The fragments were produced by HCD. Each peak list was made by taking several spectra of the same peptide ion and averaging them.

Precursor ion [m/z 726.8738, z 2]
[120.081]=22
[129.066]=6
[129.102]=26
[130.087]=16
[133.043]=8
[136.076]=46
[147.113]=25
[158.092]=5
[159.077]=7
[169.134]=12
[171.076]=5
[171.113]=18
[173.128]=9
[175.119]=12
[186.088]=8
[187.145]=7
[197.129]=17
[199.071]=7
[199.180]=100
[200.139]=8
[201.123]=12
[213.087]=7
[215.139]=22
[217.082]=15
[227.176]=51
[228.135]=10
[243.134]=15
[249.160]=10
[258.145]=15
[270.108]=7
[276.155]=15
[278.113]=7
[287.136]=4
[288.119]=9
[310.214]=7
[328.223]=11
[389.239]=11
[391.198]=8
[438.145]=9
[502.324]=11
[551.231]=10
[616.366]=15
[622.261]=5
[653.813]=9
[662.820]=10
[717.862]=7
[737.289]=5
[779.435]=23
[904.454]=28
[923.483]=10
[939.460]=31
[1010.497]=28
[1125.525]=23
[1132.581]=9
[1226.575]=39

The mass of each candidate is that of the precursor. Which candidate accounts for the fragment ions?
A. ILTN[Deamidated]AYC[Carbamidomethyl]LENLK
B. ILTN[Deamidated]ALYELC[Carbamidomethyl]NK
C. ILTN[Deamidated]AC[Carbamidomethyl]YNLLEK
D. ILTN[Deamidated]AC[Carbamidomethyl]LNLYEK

Candidate C. Matches (b and y ions) = 8 for A, 7 for B, 12 for C and 9 for D.

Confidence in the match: 99%
Peak annotations:
m/z 129.102: y1-H2O
m/z 130.087: y1-NH3
m/z 133.043: imm C(cam)
m/z 136.076: imm Y
m/z 147.113: y1
m/z 187.145: LT-CO internal
m/z 197.129: LT-H2O internal
m/z 199.071: TN[Deamidated]-H2O internal
m/z 199.180: a2
m/z 200.139: NL-CO internal
m/z 215.139: LT internal
m/z 217.082: TN[Deamidated] internal
m/z 227.176: b2
m/z 228.135: NL internal
m/z 243.134: LE internal
m/z 258.145: y2-H2O
m/z 270.108: TN[Deamidated]A-H2O internal
m/z 276.155: y2
m/z 278.113: YN internal
m/z 288.119: TN[Deamidated]A internal
m/z 310.214: b3-H2O
m/z 328.223: b3
m/z 389.239: y3
m/z 391.198: YNL internal
m/z 438.145: C[Carbamidomethyl]YN internal
m/z 502.324: y4
m/z 551.231: C[Carbamidomethyl]YNL internal
m/z 616.366: y5
m/z 717.862: precursor-H2O^2
m/z 779.435: y6
m/z 939.460: y7
m/z 1010.497: y8
m/z 1125.525: y9
m/z 1226.575: y10